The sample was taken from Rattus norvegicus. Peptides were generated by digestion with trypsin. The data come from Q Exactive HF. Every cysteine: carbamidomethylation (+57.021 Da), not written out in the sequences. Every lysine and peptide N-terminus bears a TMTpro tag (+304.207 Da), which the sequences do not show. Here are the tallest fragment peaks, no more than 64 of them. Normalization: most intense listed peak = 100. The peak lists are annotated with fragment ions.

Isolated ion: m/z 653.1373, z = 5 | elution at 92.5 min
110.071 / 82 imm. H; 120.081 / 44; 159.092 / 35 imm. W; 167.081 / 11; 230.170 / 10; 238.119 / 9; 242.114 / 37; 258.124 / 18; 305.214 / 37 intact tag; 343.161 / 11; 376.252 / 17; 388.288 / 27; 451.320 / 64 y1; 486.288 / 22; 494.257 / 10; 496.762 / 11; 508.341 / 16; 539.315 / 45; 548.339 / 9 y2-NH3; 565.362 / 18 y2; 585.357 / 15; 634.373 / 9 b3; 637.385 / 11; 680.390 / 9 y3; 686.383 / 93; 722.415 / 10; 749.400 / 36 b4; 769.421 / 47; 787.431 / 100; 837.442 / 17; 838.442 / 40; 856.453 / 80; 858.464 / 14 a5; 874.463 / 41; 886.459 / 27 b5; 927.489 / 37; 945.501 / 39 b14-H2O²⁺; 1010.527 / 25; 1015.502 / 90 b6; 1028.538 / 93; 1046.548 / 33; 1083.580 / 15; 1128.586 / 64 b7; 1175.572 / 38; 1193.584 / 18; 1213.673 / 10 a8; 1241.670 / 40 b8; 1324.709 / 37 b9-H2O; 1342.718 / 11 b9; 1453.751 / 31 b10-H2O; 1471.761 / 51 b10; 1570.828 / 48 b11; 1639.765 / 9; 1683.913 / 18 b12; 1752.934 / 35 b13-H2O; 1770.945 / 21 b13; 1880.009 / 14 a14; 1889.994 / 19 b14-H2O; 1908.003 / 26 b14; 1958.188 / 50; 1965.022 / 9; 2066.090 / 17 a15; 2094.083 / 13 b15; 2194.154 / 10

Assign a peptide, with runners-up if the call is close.
TVEDHELLTEVLSHWVMEEDNK (very strong, 99%)

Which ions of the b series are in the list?
b3, b4, b5, b6, b7, b8, b9, b10, b11, b12, b13, b14 and b15.

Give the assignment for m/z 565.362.
The ion at m/z 565.362 is y2, corresponding to the last 2 residues (NK), charge 1+.

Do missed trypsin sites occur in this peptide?
Missed sites: 0.

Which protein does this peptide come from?
Growth factor receptor-bound protein 14 (Grb14, O88900), residues 161 to 182.